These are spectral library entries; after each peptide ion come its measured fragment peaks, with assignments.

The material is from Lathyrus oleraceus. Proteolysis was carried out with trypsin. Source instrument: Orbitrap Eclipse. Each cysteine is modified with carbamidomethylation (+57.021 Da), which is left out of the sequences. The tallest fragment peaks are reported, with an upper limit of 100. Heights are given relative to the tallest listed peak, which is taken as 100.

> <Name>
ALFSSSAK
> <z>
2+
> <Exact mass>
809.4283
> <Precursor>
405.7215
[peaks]
72.081; 3
84.044; 6
84.081; 19 imm. K-NH3
85.040; 2
86.096; 92 imm. L/I
88.039; 2
101.071; 1
102.055; 2
110.071; 1
120.081; 58 imm. F
129.066; 2
129.102; 25 y1-H2O
130.086; 12 y1-NH3
136.076; 12
147.113; 19 y1
157.061; 2 internal-SS-H2O
157.133; 100 a2
158.093; 2
162.091; 1
164.040; 2
175.071; 1 internal-SS
175.087; 1
175.119; 9
185.129; 13 b2
189.123; 1
196.144; 1
197.129; 7
200.139; 4 y2-H2O
201.123; 2 y2-NH3
207.113; 7 internal-FS-CO
215.139; 4
217.097; 3 internal-FS-H2O
218.150; 16 y2
226.082; 3
228.098; 3
228.135; 2
233.092; 1
233.165; 6 internal-LF-CO
235.108; 6 internal-FS
241.129; 2
244.093; 5
249.160; 2
251.103; 13
256.129; 9
258.147; 2
260.198; 1
261.124; 2
261.158; 2 internal-LF
286.119; 2
287.173; 3 y3-H2O
288.203; 4
297.119; 1
304.129; 6
305.182; 16 y3
306.145; 1
313.662; 2 y6++
315.130; 6
333.140; 2 internal-SSSA
339.165; 2
357.173; 1
373.151; 3
374.204; 3 y4-H2O
375.233; 1
387.709; 2
388.208; 3
391.160; 4
392.214; 22 y4
396.676; 1
409.172; 1 internal-FSSS
417.178; 1
417.244; 1
419.193; 5
422.202; 1
426.186; 2
434.204; 2
435.186; 1
437.203; 2
443.227; 1
444.192; 3
445.224; 1
452.215; 3
461.236; 3 y5-H2O
462.198; 4
462.268; 1
470.236; 2
479.246; 49 y5
480.210; 2
489.227; 1
498.222; 1
515.259; 2
531.288; 4
532.286; 8
550.283; 2
551.245; 3
590.292; 3
608.301; 9 y6-H2O
609.331; 2
626.313; 84 y6
705.336; 1
739.395; 4 y7
$$$$
Est. probability: 0.99

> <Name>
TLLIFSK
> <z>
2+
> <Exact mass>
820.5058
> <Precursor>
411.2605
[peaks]
74.060; 2 a1
84.044; 3
84.081; 4 imm. K-NH3
86.096; 15 imm. L/I
101.071; 7
120.081; 5 imm. F
129.102; 8 y1-H2O
130.086; 4 y1-NH3
142.123; 3
143.118; 5
147.113; 8 y1
169.134; 2
187.144; 100 a2
199.181; 15 internal-LL-CO
207.113; 2 internal-FS-CO
215.139; 12 b2
216.135; 5 y2-H2O
227.176; 12 internal-LL
233.165; 2 internal-IF-CO
234.145; 25 y2
235.108; 3 internal-FS
261.160; 2 internal-IF
328.224; 1 b3
348.193; 1 internal-IFS
363.203; 3 y3-H2O
374.245; 3 internal-LIF
381.214; 33 y3
461.277; 1 internal-LIFS
494.298; 12 y4
589.372; 1 y5-H2O
607.382; 26 y5
720.465; 2 y6
$$$$
Est. probability: 0.99

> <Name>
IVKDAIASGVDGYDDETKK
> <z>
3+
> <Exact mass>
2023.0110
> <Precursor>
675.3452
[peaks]
120.080; 17
129.102; 63 y1-H2O
130.086; 6 y1-NH3
136.075; 26 imm. Y
147.113; 10 y1
159.077; 6 internal-AS
175.119; 10
185.165; 43 a2
187.071; 6 internal-DA
193.097; 8
199.180; 21
213.160; 11 b2
217.134; 6
218.150; 6
226.118; 14
227.175; 11
230.150; 8 internal-TK
233.165; 8
244.130; 10 internal-KD
272.125; 6 internal-GVD
275.208; 8 y2
300.156; 10 internal-DAI
306.708; 8
315.167; 7 internal-KDA
338.182; 14
341.147; 12
341.219; 50
359.157; 12 internal-SGVD
373.189; 7
376.257; 13 y3
400.257; 6
428.250; 15 b9++
440.216; 15
449.715; 7 y7++
456.285; 7 b4
458.228; 8
461.155; 6 internal-DDET
478.223; 15 y8++
487.288; 6 y4-H2O
499.291; 11
505.300; 11 y4
527.322; 10 b5
535.737; 16 y9++
544.762; 11
586.320; 8
593.280; 6
596.234; 5
598.957; 8
602.291; 12
604.628; 9 y17+++
604.963; 15 y17+++ iso1
613.787; 8 y11++
620.326; 21 y5
625.327; 5
627.357; 6
640.404; 13 b6
643.340; 17
647.315; 5
657.312; 8
657.349; 8
657.802; 16
658.313; 9
666.318; 6
666.819; 19
667.311; 7
692.816; 13 y13++
711.443; 11 b7
718.343; 8
735.354; 42 y6
742.406; 13
752.430; 27
836.377; 7
842.395; 13 y16++
842.893; 19 y16++ iso1
855.495; 35 b9
857.438; 10
866.474; 14
881.413; 7
882.807; 6
897.433; 10 y17-H2O++
898.418; 25 y7
906.439; 30 y17++
906.940; 60 y17++ iso1
917.434; 8
955.438; 58 y8
978.467; 76
995.519; 12
1046.477; 12
1052.455; 12 y9-H2O
1070.467; 100 y9
1075.478; 8
1106.526; 18
1124.562; 30
1150.507; 6
1169.532; 10 y10
1193.550; 7
1221.537; 7
1226.555; 16 y11
1313.593; 20 y12
1384.629; 15 y13
$$$$
Est. probability: 0.99

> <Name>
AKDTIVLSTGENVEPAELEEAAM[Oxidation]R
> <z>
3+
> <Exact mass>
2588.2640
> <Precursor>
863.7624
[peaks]
117.171; 4
129.102; 5
136.075; 11
141.101; 7
150.908; 5
169.097; 8
174.091; 7
175.119; 7 y1
249.160; 31
271.139; 7
277.155; 18
298.140; 12 b3-NH3
372.225; 7
376.191; 12
460.241; 6
502.274; 7
529.298; 10 b5
530.269; 7
534.234; 9
566.771; 32 y10++
593.277; 11 y5
628.368; 10 b6
646.262; 7
658.321; 8 y6-CH4SO
660.369; 12
664.852; 7 b13++
722.315; 18 y6
741.443; 15 b7
771.397; 9 y7-CH4SO
835.401; 20 y7
854.922; 8
900.442; 8 y8-CH4SO
951.398; 25
952.402; 29
964.437; 12 y8
1035.491; 10 y9
1048.455; 10
1049.458; 15
1052.509; 8
1066.459; 58
1067.466; 100
1068.530; 51 y10-CH4SO
1115.586; 10 b11
1132.533; 87 y10
1180.539; 9
1229.619; 8 b12
1261.563; 9 y11
1262.583; 8
1294.602; 9
1350.604; 14
1351.614; 29
1450.695; 10
1458.757; 10
$$$$
Est. probability: 0.99

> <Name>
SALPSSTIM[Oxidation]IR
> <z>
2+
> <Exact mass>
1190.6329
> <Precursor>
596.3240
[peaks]
86.096; 14 imm. L/I
109.912; 1
127.048; 1
131.080; 10 a2
136.074; 1
157.096; 8 internal-PS-CO
157.109; 1 y1-H2O
159.075; 11 b2
159.217; 2
172.070; 2
175.119; 4 y1
181.498; 6
183.045; 2
185.091; 8 internal-PS
218.348; 2
220.596; 2
227.138; 6
254.113; 3
270.073; 2
272.128; 2
272.159; 7 b3
287.098; 4
298.170; 2
355.161; 3
359.699; 2 y6-H2O++
387.198; 2
428.747; 12 y8-CH4SO++
435.239; 4 y3
442.735; 7
444.220; 5
451.740; 7 y8-H2O++
460.747; 100 y8++
517.288; 8 y9++
548.322; 8 y4
649.371; 8 y5
672.403; 7 y6-CH4SO
718.388; 3 y6-H2O
736.402; 35 y6
759.435; 13 y7-CH4SO
805.419; 4 y7-H2O
823.434; 41 y7
833.420; 5
851.427; 2
856.489; 56 y8-CH4SO
902.475; 4 y8-H2O
905.456; 2
920.487; 91 y8
1016.362; 2
$$$$
Est. probability: 0.99

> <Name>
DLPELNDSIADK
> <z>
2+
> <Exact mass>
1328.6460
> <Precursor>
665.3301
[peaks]
120.081; 2
129.102; 4 y1-H2O
130.086; 3 y1-NH3
136.076; 1
147.113; 5 y1
183.113; 2
199.108; 13 internal-PE-CO
201.123; 35 a2
227.103; 23 internal-PE
229.118; 4 b2
262.140; 6 y2
333.177; 9 y3
340.187; 7 internal-LPE
412.184; 2
430.195; 2 internal-LNDS
446.261; 2 y4
454.229; 2 internal-PELN
455.215; 2 b4
533.292; 8 y5
542.270; 7 y10-H2O++
542.764; 3 y10-NH3++
551.275; 100 y10++
569.258; 5 internal-PELND
638.278; 2
648.320; 6 y6
656.297; 2
729.344; 1
745.337; 2 y7-NH3
751.363; 2
762.363; 20 y7
769.373; 2
840.407; 1
875.446; 36 y8
955.434; 5
986.477; 3 y9-H2O
1004.489; 23 y9
1083.526; 1 y10-H2O
1101.540; 26 y10
$$$$
Est. probability: 0.99